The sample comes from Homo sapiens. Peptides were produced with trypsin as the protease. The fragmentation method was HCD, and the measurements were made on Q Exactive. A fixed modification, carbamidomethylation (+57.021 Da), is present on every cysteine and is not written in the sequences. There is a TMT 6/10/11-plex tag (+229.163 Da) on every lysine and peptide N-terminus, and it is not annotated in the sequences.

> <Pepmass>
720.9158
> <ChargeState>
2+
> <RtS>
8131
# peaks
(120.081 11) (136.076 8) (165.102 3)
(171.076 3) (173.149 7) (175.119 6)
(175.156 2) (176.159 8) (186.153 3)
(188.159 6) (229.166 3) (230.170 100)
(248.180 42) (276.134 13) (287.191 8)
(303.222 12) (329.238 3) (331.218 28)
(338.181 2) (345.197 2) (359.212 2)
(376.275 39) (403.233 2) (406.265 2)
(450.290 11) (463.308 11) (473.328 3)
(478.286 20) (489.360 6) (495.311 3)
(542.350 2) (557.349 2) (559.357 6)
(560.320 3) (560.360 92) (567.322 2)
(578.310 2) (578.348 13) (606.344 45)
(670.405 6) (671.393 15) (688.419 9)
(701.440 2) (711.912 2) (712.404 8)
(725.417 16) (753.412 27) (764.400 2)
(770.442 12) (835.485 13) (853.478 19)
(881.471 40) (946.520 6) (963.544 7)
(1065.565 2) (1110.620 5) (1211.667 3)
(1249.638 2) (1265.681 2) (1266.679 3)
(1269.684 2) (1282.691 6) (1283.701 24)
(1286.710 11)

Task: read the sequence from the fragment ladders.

Precursor m/z 720.9158, charge 2+, neutral mass 1439.817 Da.

The y ladder begins at 19.018 (water plus a proton) and is read from the C-terminus:
y1 376.275: +357.257 = K(+229.16)
y2 463.308: +87.033 = S
y3 560.360: +97.052 = P
y4 688.419: +128.059 = Q
y5 835.485: +147.066 = F
y6 963.544: +128.059 = Q
y7 1110.620: +147.076 = F
Last y ion to whole peptide (MH+): 330.20 = T with the terminal +229.16

The b ions, taken from the N-terminus, build up from a proton (1.007):
b1 331.218: +330.211 = T with the terminal +229.16
b2 478.286: +147.068 = F
b3 606.344: +128.058 = Q
b4 753.412: +147.068 = F
b5 881.471: +128.059 = Q
b7 1065.565: +184.094 = a gap (could be P + S, in either order)
Taking water and the last b ion from MH+ leaves 357.25 = K(+229.16)

Assigned peptide TFQFQPSK, theoretical mass 1439.818 Da.

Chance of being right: 99%
Identified fragments:
120.081  imm(F)
230.170  cleaved tag
276.134  int FQ
303.222  a(1)+
331.218  b(1)+
376.275  y(1)+
450.290  a(2)+
463.308  y(2)+
478.286  b(2)+
542.350  y(3)-H2O+
560.360  y(3)+
578.348  a(3)+
606.344  b(3)+
670.405  y(4)-H2O+
671.393  y(4)-NH3+
688.419  y(4)+
711.912  parent-H2O++
712.404  parent-NH3++
725.417  a(4)+
753.412  b(4)+
835.485  y(5)+
853.478  a(5)+
881.471  b(5)+
946.520  y(6)-NH3+
963.544  y(6)+
1065.565  b(7)+
1110.620  y(7)+